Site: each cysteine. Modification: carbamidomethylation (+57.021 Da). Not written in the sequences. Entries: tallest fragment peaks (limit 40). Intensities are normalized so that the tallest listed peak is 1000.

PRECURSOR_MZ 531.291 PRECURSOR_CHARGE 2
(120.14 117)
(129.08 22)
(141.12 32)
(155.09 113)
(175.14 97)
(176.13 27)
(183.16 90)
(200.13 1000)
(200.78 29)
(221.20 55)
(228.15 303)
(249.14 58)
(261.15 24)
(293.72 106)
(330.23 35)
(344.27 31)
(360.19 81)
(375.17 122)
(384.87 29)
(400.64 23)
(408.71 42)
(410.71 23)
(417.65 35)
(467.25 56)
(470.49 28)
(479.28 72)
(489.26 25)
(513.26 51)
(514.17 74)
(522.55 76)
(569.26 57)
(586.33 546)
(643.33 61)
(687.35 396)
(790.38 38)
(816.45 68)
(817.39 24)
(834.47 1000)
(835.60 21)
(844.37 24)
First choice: NIFTPEGKR 99%
Modifications: none
Formula: C47H76N14O14
Calculated mass: 1060.5665 Da
Share of listed intensity explained: 78%
Observed mass: 1060.567 Da
Stretches of unproven order: N1-I2, G7-K8
Ions assigned:
(120.14 117) "F immonium"
(129.08 22) "?"
(141.12 32) "?"
(155.09 113) "?"
(175.14 97) "y1"
(176.13 27) "?"
(183.16 90) "?"
(200.13 1000) "a2"
(200.78 29) "?"
(221.20 55) "?"
(228.15 303) "b2"
(249.14 58) "?"
(261.15 24) "?"
(293.72 106) "y5++"
(330.23 35) "?"
(344.27 31) "y6++"
(360.19 81) "y3"
(375.17 122) "b3"
(384.87 29) "?"
(400.64 23) "?"
(408.71 42) "?"
(410.71 23) "?"
(417.65 35) "?"
(467.25 56) "?"
(470.49 28) "?"
(479.28 72) "?"
(489.26 25) "y4"
(513.26 51) "?"
(514.17 74) "?"
(522.55 76) "?"
(569.26 57) "y5-NH3"
(586.33 546) "y5"
(643.33 61) "?"
(687.35 396) "y6"
(790.38 38) "?"
(816.45 68) "y7-H2O"
(817.39 24) "?"
(834.47 1000) "y7"
(835.60 21) "y7 M+1"
(844.37 24) "?"

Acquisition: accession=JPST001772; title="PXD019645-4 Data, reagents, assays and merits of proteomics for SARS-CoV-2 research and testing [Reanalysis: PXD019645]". Digestion: trypsin. Data were collected on Orbitrap Fusion Lumos. Expect fragment mass errors of up to 0.5 m/z.